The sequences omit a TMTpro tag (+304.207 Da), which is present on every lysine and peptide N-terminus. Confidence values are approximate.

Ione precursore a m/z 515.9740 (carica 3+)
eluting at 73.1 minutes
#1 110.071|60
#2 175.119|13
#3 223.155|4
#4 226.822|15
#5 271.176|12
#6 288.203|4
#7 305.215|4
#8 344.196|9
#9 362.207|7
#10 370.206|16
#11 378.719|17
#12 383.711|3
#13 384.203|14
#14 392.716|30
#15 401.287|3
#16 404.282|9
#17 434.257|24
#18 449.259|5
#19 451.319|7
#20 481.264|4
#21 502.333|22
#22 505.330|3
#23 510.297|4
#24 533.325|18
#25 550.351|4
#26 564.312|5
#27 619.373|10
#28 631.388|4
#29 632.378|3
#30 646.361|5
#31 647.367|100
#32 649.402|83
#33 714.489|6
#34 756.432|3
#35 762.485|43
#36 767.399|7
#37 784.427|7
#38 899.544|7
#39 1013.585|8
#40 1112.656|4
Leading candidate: EVNHLFTIIR
Match confidence: firm, 99%
Modifications: only the fixed ones
Chemical formula: C65[13C]7H117N17[15N]2O18
Intensity explained: 86%
Bonds covered: 9 of 9
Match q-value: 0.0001
Measured neutral mass: 1544.900 Da
Ions assigned:
| m/z | ion |
|---|---|
| 175.119 | y1+ |
| 288.203 | y2+ |
| 401.287 | y3+ |
| 502.333 | y4+ |
| 649.402 | y5+ |
| 762.485 | y6+ |
| 899.544 | y7+ |
| 1013.585 | y8+ |
| 1112.656 | y9+ |
| 434.257 | b1+ |
| 533.325 | b2+ |
| 647.367 | b3+ |
| 784.427 | b4+ |
| 392.716 | b4++ |
| 449.259 | b5++ |
| 271.176 | y2-NH3+ |
| 631.388 | y5-H2O+ |
| 632.378 | y5-NH3+ |
| 767.399 | b4-NH3+ |
| 383.711 | b4-H2O++ |
| 384.203 | b4-NH3++ |
| 564.312 | b7-H2O++ |
| 505.330 | a2+ |
| 619.373 | a3+ |
| 756.432 | a4+ |
| 510.297 | p-NH3+++ |
| 344.196 | LFT-H2O internal |
| 362.207 | LFT internal |
| 110.071 | immonium H |
| 305.215 | cleaved tag |

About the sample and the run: The protease here was trypsin. The instrument used was Orbitrap Fusion Lumos.